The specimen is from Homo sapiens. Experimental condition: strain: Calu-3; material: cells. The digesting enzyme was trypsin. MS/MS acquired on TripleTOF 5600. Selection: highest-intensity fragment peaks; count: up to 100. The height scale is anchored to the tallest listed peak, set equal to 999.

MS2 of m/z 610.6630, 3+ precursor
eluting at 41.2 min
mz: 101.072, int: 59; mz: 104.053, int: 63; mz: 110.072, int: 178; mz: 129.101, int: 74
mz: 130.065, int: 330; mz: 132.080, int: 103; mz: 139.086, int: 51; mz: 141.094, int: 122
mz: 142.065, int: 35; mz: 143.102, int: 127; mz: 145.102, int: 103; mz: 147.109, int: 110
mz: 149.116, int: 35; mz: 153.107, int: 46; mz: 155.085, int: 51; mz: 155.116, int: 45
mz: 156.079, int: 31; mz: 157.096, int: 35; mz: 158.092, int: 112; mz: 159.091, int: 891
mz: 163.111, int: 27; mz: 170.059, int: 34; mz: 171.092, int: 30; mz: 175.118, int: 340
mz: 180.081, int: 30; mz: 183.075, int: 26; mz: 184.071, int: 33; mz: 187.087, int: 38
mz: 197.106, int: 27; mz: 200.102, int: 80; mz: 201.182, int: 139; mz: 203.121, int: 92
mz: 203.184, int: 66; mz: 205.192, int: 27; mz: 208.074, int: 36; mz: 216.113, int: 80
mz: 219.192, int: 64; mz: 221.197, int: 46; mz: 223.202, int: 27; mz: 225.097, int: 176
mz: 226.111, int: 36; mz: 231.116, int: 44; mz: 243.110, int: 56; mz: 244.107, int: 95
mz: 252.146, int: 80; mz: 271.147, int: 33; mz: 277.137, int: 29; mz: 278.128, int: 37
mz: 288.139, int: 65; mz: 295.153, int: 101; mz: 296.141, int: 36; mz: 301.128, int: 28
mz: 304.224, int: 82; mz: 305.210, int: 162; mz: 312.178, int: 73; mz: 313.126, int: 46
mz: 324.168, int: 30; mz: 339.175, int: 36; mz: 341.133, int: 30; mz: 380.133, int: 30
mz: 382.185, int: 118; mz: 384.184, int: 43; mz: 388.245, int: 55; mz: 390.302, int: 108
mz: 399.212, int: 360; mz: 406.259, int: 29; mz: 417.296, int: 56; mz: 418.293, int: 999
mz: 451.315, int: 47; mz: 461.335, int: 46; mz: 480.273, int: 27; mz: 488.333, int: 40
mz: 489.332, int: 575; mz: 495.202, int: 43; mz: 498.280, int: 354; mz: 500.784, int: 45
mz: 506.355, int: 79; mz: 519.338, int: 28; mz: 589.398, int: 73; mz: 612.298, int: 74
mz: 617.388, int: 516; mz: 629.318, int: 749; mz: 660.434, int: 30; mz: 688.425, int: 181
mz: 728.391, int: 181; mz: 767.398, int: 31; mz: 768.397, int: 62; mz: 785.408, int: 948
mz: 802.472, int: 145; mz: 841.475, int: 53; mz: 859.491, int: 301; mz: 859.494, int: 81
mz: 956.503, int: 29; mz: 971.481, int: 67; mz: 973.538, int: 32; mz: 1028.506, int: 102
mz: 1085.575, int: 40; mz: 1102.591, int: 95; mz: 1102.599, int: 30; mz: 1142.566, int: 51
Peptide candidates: {"[+304.2054]-LAQANGWGVMVSHR": "99%"}
Modifications: an iTRAQ 8-plex tag on the N-terminus
Formula: C73[13C]7H128N25[15N]O21S
Cleavages seen: 13 of 13
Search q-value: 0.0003
Neutral mass: 1828.967 Da
Order taken from the database: none
Explained peaks:
101.072 immonium Q
104.053 immonium M
110.072 immonium H
129.101 GV-CO internal
157.096 GV internal
158.092 y1-NH3
159.091 immonium W
175.118 y1
200.102 AQ internal
203.121 VM-CO internal
216.113 GW-CO internal
225.097 SH internal
231.116 VM internal
243.110 ANG internal
244.107 GW internal
288.139 GVM internal
295.153 y2-NH3
301.128 GWG internal
305.210 intact tag
312.178 y2
324.168 VSH internal
382.185 y3-NH3
390.302 a1
399.212 y3
418.293 b1
461.335 a2
480.273 y4-H2O
489.332 b2
498.280 y4
589.398 a3
612.298 y5-NH3
617.388 b3
629.318 y5
660.434 a4
688.425 b4
728.391 y6
767.398 y7-H2O
768.397 y7-NH3
785.408 y7
802.472 b5
841.475 b6-H2O
859.494 b6
971.481 y8
1028.506 y9
1085.575 b8-NH3
1102.591 b8
1142.566 y10